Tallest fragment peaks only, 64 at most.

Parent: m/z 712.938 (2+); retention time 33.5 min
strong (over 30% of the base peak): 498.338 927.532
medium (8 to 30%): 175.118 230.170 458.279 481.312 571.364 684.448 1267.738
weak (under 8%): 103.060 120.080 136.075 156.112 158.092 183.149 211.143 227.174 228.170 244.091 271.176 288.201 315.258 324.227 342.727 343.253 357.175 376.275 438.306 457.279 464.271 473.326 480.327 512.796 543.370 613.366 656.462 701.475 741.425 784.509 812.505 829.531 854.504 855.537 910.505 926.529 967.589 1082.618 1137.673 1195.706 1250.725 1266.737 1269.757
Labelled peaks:
y_1	175.118
y_2	288.201
y_4	498.338
y_5	613.366
y_6	741.425
y_7	854.504
y_8	967.589
y_9	1082.618
b_1	343.253
b_2	458.279
b_3	571.364
b_4	684.448
b_5	812.505
b_6	927.532
b_8	1137.673
y_1-NH3	158.092
y_2-NH3	271.176
y_4-H2O	480.327
y_4-NH3	481.312
b_6-NH3	910.505
a_1	315.258
a_3	543.370
a_5	784.509
int. PL-CO	183.149
int. PL	211.143
int. LL	227.174
int. QD	244.091
int. PLL	324.227
int. LQD	357.175
cleaved tag	230.170
Peptide call: (tmt)-LDLLQDPLLR (prob. 0.99)
PTMs: a TMT 6/10/11-plex tag on the N-terminus
Calculated mass: 1423.8602 Da
Intensity explained: 86%
Bond coverage: 8 of 9
Protein match: Nuclear receptor corepressor 2 (NCOR2, A0A8V1A155)
Protein positions: 111-120
Protein's organism: Gallus gallus
Neutral mass: 1423.861 Da
Order not shown by the fragments: P7-L8

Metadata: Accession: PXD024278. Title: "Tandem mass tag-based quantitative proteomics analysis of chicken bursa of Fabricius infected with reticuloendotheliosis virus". Origin (species): Gallus gallus. Sample details: strain: specific-pathogen-free chicken; material: bursa of Fabricius; fraction: 5. Protease used: trypsin. The spectra come from Q Exactive Plus, and fragmentation was by HCD.